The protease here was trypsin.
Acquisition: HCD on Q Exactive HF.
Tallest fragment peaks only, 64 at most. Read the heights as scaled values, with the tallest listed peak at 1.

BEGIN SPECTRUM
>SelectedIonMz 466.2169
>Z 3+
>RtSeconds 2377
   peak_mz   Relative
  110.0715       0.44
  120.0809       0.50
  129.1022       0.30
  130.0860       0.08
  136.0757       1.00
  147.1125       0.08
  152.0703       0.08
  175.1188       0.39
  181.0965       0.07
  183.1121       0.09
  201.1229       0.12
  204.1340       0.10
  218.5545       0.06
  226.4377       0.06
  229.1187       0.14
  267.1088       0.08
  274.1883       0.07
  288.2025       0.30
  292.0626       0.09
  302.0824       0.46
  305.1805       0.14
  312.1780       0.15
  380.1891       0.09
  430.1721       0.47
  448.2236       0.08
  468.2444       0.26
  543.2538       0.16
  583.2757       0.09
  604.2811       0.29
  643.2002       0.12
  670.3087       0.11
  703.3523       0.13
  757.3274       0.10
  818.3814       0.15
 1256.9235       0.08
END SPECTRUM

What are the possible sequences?
YEHLPSSDYTGK [near certain, 99%]

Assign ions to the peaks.
147.1125: y1, 204.1340: y2, 305.1805: y3, 468.2444: y4, 583.2757: y5, 670.3087: y6, 757.3274: y7, 430.1721: b3, 543.2538: b4, 129.1022: y1-H2O, 130.0860: y1-NH3, 267.1088: internal EH, 380.1891: internal EHL, 110.0715: imm. H, 136.0757: imm. Y